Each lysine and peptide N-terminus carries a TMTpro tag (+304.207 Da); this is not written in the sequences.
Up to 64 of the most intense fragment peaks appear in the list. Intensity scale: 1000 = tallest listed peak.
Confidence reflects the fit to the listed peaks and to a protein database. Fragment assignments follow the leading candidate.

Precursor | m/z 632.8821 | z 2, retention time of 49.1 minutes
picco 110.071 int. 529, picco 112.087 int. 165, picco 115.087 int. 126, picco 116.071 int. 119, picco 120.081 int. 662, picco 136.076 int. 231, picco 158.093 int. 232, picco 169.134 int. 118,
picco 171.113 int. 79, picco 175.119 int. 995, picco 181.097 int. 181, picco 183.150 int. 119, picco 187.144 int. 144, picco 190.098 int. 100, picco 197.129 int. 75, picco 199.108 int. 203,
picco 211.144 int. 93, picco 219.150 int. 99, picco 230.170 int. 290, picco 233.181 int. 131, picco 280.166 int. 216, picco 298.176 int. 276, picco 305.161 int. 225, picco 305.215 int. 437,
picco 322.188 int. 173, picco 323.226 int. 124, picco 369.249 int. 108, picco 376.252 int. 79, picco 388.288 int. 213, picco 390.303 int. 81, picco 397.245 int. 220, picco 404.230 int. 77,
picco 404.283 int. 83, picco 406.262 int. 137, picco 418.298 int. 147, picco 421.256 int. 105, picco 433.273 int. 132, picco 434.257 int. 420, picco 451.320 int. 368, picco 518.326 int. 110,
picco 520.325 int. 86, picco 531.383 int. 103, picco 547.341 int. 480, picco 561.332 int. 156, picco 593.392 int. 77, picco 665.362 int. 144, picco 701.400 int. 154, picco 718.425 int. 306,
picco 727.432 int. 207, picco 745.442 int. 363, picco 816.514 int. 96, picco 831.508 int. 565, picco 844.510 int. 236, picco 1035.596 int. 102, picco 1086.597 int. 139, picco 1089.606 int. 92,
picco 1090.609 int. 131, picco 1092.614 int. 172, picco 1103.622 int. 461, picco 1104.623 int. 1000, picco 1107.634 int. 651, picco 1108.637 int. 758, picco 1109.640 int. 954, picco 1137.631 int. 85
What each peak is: 112.087 imm R-NH3; 120.081 imm F; 158.093 y1-NH3; 175.119 y1; 280.166 int. PTV-H2O; 298.176 int. PTV; 305.161 y2-NH3; 305.215 cleaved tag; 322.188 y2; 397.245 int. PTVV; 404.230 y3-NH3; 406.262 a1; 421.256 y3; 434.257 b1; 520.325 y4; 547.341 b2; 701.400 y6-NH3; 718.425 y6; 727.432 b4-H2O; 745.442 b4; 816.514 a5; 831.508 y7; 844.510 b5
Hits:
#1 ELPTVVFR (prob. 0.99)
Mods: only the fixed ones; Theoretical neutral mass: 1263.7512 Da; Error: -1.2 ppm; Bonds covered: 6 of 7; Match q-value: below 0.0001; From protein: Guanine nucleotide-binding protein-like 3 (GNL3, Q9BVP2); Stretches of unproven order: P3-T4

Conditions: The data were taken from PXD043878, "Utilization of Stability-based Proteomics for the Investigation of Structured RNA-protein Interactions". Organism(s): Homo sapiens. Experimental condition: strain: LNCaP; material: nuclear lysate. The digestion used trypsin. Mass spectrometer: Orbitrap Exploris 480. Fragmentation method: HCD.